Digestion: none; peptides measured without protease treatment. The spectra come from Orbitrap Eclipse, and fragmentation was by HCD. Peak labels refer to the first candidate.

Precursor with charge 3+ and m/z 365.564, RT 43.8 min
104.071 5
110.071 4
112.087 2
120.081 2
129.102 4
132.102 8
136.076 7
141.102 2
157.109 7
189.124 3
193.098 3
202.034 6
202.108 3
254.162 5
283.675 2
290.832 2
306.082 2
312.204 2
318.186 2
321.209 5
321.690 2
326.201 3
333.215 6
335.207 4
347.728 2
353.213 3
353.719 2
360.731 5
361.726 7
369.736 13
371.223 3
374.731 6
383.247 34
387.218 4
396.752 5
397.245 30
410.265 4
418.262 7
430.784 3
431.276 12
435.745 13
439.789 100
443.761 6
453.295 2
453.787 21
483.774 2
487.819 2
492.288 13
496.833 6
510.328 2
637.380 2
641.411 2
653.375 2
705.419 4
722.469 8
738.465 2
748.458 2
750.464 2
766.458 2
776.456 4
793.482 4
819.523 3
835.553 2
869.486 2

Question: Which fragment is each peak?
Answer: 189.12 y2 +LG, 254.16 b2 +RP, 333.22 b6 2+, 361.73 b7 2+ +G, 793.48 b8 +A, 397.25 b8 2+, 453.79 b9 2+ +L, 510.33 b10 2+ +L, 705.42 b7-NH3, 353.21 b7-NH3 2+, 776.46 b8-NH3, 112.09 immonium R-NH3

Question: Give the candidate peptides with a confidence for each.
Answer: RPAALRGALLG, firm, 99%

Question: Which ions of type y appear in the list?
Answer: y2.